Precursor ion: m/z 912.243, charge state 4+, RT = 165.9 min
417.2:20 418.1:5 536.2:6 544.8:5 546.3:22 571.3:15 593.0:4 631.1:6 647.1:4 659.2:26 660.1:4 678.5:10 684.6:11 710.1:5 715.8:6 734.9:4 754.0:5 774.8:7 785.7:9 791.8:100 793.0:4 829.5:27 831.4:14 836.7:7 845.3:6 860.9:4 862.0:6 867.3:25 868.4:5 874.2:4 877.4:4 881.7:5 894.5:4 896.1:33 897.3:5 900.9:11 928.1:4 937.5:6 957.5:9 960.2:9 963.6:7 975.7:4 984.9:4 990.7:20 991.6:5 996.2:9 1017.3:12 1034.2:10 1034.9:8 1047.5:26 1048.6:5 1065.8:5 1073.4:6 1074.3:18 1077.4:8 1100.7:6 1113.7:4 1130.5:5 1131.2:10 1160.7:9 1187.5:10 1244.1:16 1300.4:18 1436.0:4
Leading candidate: (tmt)-K(tmt)TEASIAEMELEQNLNLLISDSVLEGGQR
Confidence in the match: near certain
Alternatives: nothing close
Molecular formula: C150[13C]8H267N39[15N]2O54S; Monoisotopic mass: 3644.9337 Da; Explained intensity: 36%; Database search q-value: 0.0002; Protein: Ubiquitin carboxyl-terminal hydrolase (PAPYR_1469, A0ABQ8UTS0); Protein's organism: Paratrimastix pyriformis
Matched peaks:
| m/z | ion |
|---|---|
| 417.2 | y(4) |
| 418.1 | y(4) M+1 |
| 544.8 | b(6)++ |
| 546.3 | y(5) |
| 659.2 | y(6) |
| 660.1 | y(6) M+1 |
| 831.4 | b(11)++ |
| 896.1 | b(12)++ |
| 957.5 | b(5)-H2O |
| 960.2 | b(13)++ |
| 1017.3 | b(14)++ |
| 1047.5 | y(10) |
| 1048.6 | y(10) M+1 |
| 1130.5 | b(16)++ |
| 1160.7 | y(11) |
| 1187.5 | b(17)++ |
| 1244.1 | y(22)++ |
| 1300.4 | b(19)++ |

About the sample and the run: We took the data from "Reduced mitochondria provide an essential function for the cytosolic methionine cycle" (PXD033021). Origin (species): Paratrimastix pyriformis. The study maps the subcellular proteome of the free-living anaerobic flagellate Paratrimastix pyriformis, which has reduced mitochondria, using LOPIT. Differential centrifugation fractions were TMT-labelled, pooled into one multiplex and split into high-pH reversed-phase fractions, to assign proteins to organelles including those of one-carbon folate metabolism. Conditions of this sample: material: cells; tmt channels: differential centrifugation subcellular fractions (LOPIT). Digestion was done with trypsin. The instrument in this experiment was Orbitrap Fusion; ions were fragmented by CID. Fragment m/z values are accurate only to about 0.5.